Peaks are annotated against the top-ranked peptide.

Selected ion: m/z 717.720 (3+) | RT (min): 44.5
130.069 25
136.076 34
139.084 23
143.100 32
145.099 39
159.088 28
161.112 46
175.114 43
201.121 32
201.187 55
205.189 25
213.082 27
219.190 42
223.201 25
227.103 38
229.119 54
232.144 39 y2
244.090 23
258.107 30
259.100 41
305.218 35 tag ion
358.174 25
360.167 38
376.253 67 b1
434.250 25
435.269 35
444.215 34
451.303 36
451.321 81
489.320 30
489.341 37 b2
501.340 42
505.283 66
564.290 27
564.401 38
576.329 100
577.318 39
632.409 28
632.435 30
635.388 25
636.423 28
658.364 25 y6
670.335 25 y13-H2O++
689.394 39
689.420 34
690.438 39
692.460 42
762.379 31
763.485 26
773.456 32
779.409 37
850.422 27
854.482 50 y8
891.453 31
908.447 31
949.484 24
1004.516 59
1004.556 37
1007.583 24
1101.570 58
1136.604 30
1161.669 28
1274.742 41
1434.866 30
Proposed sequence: (itraq8)-AIFASGSPFDPVTLPDGR [high, 90%]
Mods: an iTRAQ 8-plex tag on the N-terminus
Elemental formula: C91[13C]7H151N24[15N]O29
Intensity explained: 12%
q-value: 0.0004
Source protein: Malic enzyme (ME1, A0ABI7X4M8)
Position in protein: 440-457
Precursor neutral mass: 2150.138 Da

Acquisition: Organism: Felis catus. Sample details: time: 7 days post-infection. Protein cleavage by trypsin. Measured on TripleTOF 5600.